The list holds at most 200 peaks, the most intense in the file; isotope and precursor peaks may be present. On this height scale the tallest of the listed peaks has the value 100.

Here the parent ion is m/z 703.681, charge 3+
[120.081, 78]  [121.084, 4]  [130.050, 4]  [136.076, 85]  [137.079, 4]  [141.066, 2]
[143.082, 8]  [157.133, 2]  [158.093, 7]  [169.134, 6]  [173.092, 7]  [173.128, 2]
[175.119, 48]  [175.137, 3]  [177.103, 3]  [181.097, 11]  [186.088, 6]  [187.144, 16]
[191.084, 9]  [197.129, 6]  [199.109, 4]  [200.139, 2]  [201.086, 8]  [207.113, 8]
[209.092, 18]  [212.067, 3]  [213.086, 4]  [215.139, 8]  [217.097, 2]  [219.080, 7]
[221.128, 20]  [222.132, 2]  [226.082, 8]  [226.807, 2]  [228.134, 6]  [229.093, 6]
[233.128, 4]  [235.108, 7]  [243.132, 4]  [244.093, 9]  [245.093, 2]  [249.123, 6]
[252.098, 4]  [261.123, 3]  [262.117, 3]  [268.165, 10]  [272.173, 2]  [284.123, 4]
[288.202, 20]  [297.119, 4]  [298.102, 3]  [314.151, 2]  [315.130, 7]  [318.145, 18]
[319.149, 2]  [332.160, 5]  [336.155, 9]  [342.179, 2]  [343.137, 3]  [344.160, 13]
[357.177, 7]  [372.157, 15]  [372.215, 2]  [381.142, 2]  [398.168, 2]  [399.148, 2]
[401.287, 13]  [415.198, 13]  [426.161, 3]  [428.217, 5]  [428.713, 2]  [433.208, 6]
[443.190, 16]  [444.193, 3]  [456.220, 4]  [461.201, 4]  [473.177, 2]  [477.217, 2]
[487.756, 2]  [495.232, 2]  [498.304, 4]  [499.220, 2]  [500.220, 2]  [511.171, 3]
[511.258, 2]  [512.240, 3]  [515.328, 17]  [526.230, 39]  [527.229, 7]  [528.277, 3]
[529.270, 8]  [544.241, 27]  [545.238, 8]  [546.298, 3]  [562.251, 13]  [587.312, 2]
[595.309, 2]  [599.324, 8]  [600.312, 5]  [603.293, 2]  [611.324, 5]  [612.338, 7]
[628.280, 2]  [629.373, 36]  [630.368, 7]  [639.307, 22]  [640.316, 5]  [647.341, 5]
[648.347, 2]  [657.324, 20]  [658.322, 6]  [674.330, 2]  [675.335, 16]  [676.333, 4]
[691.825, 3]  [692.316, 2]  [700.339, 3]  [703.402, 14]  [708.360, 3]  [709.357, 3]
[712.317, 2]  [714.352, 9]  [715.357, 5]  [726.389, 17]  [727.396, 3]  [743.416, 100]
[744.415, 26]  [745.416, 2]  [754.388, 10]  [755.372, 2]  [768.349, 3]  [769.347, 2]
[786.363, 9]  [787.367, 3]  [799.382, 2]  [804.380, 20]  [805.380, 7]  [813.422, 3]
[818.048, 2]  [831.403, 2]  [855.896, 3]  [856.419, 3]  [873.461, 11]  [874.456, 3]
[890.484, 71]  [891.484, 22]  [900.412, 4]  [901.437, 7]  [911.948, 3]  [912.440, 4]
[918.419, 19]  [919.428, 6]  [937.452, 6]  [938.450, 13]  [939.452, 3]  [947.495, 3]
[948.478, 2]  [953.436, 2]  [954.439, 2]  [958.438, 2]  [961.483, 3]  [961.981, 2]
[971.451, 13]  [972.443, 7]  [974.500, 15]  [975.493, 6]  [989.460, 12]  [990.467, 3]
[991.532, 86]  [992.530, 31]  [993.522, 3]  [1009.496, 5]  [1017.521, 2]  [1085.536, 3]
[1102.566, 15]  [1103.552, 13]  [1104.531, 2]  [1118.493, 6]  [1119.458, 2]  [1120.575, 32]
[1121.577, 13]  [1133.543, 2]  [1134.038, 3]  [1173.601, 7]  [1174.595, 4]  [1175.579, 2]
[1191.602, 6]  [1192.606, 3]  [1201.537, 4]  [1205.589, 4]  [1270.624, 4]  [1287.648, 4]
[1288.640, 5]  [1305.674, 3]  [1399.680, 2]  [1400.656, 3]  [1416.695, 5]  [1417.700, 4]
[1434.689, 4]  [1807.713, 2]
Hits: {"EPYATIENAETFNNNLIR": "99%"}
PTMs: none; Chemical formula: C92H141N25O32; Calculated monoisotopic mass: 2108.0174 Da; Explained intensity: 73%; Cleavages seen: 14 of 17; Species: Olea europaea
Ion assignments: immonium F 120.081, immonium F iso1 121.084, immonium Y 136.076, immonium Y iso1 137.079, y1-NH3 158.093, int. AT 173.092, y1 175.119, int. NA 186.088, int. TI-CO 187.144, int. TI-H2O 197.129, a2 199.109, int. NL-CO 200.139, int. AE 201.086, int. YA-CO 207.113, b2-H2O 209.092, int. TI 215.139, int. TF-CO 221.128, int. TF-CO iso1 222.132, int. EN-H2O 226.082, int. NL 228.134, int. NN 229.093, int. PY-CO 233.128, int. YA 235.108, int. IE 243.132, int. EN 244.093, int. EN iso1 245.093, int. TF 249.123, int. PY 261.123, int. FN 262.117, y2 288.202, int. ENA-H2O 297.119, int. ENA 315.130, int. YAT-H2O 318.145, int. YAT-H2O iso1 319.149, int. PYA 332.160, int. YAT 336.155, int. NNL 342.179, int. NNN 343.137, int. IEN 357.177, b3-H2O 372.157, y6²⁺ 372.215, y3 401.287, int. IENA 428.217, a4 433.208, b4-H2O 443.190, b4-H2O iso1 444.193, int. NNNL 456.220, b4 461.201, y8-NH3²⁺ 487.756, y4-NH3 498.304, y4 515.328, b5-H2O 544.241, b5 562.251, y5 629.373, a6 647.341, a6 iso1 648.347, b6-H2O 657.324, b6-H2O iso1 658.322, b6 675.335, b6 iso1 676.333, y6-NH3 726.389, y6-NH3 iso1 727.396, y6 743.416, y6 iso1 744.415, y6 iso2 745.416, b7-H2O 786.363, b7-H2O iso1 787.367, b7 804.380, b7 iso1 805.380, y7-NH3 873.461, y7 890.484, y7 iso1 891.484, b8-H2O 900.412, b8 918.419, b8 iso1 919.428, b9-H2O 971.451, y8-NH3 974.500, b9 989.460, b9 iso1 990.467, y8 991.532, y8 iso1 992.530, y9-H2O 1102.566, y9-NH3 1103.552, b10 1118.493, y9 1120.575, y9 iso1 1121.577, y10-H2O 1173.601, y10-H2O iso1 1174.595, y10 1191.602, y10 iso1 1192.606, b11-H2O 1201.537, y11-H2O 1287.648, y12-H2O 1416.695, y12-H2O iso1 1417.700, y12 1434.689

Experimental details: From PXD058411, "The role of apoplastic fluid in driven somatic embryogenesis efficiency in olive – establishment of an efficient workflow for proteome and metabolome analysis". The sample was prepared from Olea europaea subsp. europaea. Recorded for this sample: strain: cultivar Galega vulgar, embryogenic line; material: conditioned culture medium (secretome). Digestion of the proteins employed trypsin. Instrument: Orbitrap Exploris 240.